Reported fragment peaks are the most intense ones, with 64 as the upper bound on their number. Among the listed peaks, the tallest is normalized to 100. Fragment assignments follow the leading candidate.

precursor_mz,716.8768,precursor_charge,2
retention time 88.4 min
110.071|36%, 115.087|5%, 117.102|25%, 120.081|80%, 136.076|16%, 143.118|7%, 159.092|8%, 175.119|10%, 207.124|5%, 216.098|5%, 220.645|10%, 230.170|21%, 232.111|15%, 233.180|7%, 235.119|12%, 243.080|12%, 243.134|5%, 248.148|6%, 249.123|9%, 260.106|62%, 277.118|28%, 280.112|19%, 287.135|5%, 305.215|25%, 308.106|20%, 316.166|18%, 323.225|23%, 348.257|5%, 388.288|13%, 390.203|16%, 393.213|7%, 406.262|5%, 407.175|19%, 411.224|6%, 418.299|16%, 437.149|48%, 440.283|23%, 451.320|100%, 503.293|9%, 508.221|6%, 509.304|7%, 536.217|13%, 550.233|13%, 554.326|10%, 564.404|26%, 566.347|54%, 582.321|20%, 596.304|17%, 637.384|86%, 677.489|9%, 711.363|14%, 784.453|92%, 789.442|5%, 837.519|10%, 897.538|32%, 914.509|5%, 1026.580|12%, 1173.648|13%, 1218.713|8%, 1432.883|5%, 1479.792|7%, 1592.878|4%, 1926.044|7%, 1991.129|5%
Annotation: 451.320 y1 +K[TMTpro]; 566.347 y2 +D; 637.384 y3 +A; 784.453 y4 +F; 897.538 y5 +L; 1026.580 y6 +E; 1173.648 y7 +F; 260.106 b2 +VC[Carbamidomethyl]; 407.175 b3 +F; 536.217 b4 +E; 232.111 a2; 508.221 a4; 243.134 int EL; 249.123 int FE-CO; 277.118 int FE; 280.112 int C[Carbamidomethyl]F-CO; 308.106 int C[Carbamidomethyl]F; 390.203 int FEL; 437.149 int C[Carbamidomethyl]FE; 550.233 int C[Carbamidomethyl]FEL; 120.081 imm(F); 305.215 cleaved tag
Call: VC[Carbamidomethyl]FELFADK[TMTpro] - almost certain
Molecular formula: C60[13C]7H102N12[15N]2O18S
Monoisotopic mass: 1431.7393 Da
Precursor mass error: -0.2 ppm
Intensity explained: 62%
Neutral mass: 1431.739 Da
Stretches of unproven order: V1-C2

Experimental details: Biological source: Rattus norvegicus. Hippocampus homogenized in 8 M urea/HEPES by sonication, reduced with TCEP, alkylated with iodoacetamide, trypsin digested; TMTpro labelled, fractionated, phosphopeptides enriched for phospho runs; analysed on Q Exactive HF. Sample conditions: material: hippocampus; time: young adult (8 weeks old at start); tmt mix: ethanol gavage and water gavage rats; fraction: 1. Protein cleavage by trypsin. The data come from Q Exactive HF.